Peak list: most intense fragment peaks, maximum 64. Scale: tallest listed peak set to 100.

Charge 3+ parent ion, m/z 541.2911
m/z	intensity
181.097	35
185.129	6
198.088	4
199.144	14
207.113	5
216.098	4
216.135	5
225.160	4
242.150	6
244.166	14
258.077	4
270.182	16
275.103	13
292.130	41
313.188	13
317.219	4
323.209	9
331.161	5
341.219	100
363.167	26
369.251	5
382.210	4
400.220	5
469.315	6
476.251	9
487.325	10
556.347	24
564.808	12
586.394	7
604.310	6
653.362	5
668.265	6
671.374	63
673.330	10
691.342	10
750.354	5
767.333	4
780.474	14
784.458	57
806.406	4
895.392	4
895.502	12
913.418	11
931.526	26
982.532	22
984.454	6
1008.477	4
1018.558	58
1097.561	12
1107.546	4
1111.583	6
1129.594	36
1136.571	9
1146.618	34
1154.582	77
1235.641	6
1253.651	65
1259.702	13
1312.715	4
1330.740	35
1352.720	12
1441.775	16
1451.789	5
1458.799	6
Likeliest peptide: YQAIQSFLDSKPPK
Assignment confidence: firm, 99%
Could also be: none
Intensity explained: 63% | Bond coverage: 12 of 13 | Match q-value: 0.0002 | Protein: Urea amidolyase (DUR1,2, P32528) | Observed mass: 1620.851 Da | Order not shown by the fragments: P13-K14
Peak identities:
int(AI) 185.129
int(QS-H2O) 198.088
int(QS) 216.098
int(SK) 216.135
int(IQ) 242.150
y2 244.166
b2-NH3 275.103
b2 292.130
int(QAI) 313.188
y3-H2O 323.209
int(DSK) 331.161
y3 341.219
b3 363.167
int(AIQS) 400.220
y4 469.315
b4 476.251
y5 556.347
y10-H2O++ 564.808
b5 604.310
y6-H2O 653.362
y6 671.374
b6-H2O 673.330
b6 691.342
y7 784.458
y8 931.526
y9 1018.558
y10-NH3 1129.594
y10 1146.618
y11 1259.702
y12 1330.740
y13-NH3 1441.775
y13 1458.799

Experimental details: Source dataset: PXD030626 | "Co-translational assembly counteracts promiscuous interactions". Derived from Saccharomyces cerevisiae. The study asks whether structural motifs in yeast nucleoporins drive co-translational assembly of nuclear pore subcomplexes. Quantitative mass spectrometry of StrepII-tagged Nsp1 pull-downs compared complex composition between Nup57 wild-type and Nup57 mutant strains (alpha-beta domain deletion and CCS1 chimeras with Nup82). Experimental condition: material: affinity pull-down eluate. Digested with trypsin. Instrument | Orbitrap Fusion Lumos. Processing: isotope clusters collapsed and converted to charge 1; other peaks left as measured.